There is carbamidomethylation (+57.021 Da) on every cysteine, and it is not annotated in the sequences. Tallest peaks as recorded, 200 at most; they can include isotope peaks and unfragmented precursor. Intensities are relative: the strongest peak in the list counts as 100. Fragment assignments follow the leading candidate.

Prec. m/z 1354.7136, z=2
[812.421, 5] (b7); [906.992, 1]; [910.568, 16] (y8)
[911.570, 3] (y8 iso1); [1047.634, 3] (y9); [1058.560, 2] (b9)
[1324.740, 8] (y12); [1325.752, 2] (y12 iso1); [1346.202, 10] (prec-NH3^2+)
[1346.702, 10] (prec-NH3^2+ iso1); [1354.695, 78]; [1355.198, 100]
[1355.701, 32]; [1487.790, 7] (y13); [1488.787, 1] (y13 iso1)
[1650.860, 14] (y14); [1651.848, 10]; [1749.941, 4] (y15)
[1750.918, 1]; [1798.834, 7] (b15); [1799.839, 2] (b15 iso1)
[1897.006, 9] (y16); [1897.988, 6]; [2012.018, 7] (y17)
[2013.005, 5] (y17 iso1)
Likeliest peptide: LKQNNVDFVYYGGYHPELGLILR
Confidence: fairly confident
Modifications: none
Precursor error: +0.2 ppm
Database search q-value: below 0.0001
Precursor neutral mass: 2707.413 Da
Order taken from the database: L1-V6, G12-Y14, P16-R23

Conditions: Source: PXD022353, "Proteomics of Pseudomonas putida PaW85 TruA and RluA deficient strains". The sample originates from Pseudomonas putida KT2440. Sample details: strain: PaW85 (KT2440 isogenic); material: whole cells; genotype: wild type; medium: M9 glucose + casamino acids; time: mid-log phase. Protease: trypsin. The spectra were recorded on LTQ Orbitrap XL.